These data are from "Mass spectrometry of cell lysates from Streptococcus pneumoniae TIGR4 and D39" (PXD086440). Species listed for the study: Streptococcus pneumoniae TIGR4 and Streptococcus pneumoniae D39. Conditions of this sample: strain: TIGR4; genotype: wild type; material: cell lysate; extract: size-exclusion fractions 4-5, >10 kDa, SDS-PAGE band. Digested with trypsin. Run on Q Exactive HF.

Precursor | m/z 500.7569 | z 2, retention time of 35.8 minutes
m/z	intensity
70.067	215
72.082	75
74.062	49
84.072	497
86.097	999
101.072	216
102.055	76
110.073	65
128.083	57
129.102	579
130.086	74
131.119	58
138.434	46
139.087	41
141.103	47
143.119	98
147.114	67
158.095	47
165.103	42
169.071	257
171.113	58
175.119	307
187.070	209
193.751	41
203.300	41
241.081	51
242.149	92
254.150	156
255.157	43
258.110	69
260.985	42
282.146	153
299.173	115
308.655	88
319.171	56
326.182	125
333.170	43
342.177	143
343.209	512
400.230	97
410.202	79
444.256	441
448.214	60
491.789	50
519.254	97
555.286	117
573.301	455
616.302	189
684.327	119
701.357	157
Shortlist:
* EGLQETPAR	confident, 99%
Precursor mass error: +0.7 ppm
Matched intensity: 59%
Precursor neutral mass: 999.499 Da
Interpreted peaks:
- 175.119: y1+ +R
- 343.209: y3+ +PA
- 444.256: y4+ +T
- 573.301: y5+ +E
- 701.357: y6+ +Q
- 187.070: b2+ +EG
- 158.095: y1-NH3+
- 326.182: y3-NH3+
- 555.286: y5-H2O+
- 684.327: y6-NH3+
- 342.177: y6-H2O++
- 282.146: b3-H2O+
- 410.202: b4-H2O+
- 102.055: a1+
- 143.119: internal GL-CO
- 171.113: internal GL
- 242.149: internal LQ
- 258.110: internal QE
- 299.173: internal GLQ
- 86.097: imm(L/I)
- 101.072: imm(Q)